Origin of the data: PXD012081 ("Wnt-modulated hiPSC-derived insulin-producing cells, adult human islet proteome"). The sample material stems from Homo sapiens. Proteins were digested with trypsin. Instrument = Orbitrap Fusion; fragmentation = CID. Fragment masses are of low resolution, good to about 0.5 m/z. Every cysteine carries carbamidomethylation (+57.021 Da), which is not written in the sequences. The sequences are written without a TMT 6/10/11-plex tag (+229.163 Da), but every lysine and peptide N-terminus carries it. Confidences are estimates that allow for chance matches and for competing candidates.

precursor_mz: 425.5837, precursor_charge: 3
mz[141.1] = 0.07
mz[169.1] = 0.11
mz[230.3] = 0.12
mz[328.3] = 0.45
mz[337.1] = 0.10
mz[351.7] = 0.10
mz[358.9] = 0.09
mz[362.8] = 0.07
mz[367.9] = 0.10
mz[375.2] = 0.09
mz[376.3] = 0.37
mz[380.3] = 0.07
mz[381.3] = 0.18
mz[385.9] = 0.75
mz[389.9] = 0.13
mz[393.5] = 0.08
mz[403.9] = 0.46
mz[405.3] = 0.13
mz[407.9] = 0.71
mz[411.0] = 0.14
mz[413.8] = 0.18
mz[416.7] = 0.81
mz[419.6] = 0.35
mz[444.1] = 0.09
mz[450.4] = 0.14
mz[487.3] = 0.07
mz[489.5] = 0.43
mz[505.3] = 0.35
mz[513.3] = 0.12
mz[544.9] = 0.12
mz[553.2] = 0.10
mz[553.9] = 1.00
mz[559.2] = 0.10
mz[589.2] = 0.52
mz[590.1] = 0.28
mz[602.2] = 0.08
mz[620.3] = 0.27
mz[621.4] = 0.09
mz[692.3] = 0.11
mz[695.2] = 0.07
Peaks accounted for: b6^2+ 385.9, b5-H2O^2+ 328.3, y1 376.3, precursor-H2O^3+ 419.6, y2 505.3, b7^2+ 450.4, b5^2+ 337.1, b2 444.1, y3 602.2, y2-H2O 487.3
Possible peptides:
1) TLGGDPEK: 80%
2) DVSAAPEK: 20%
More than one sequence is compatible with the scan.
Neutral mass: 1273.729 Da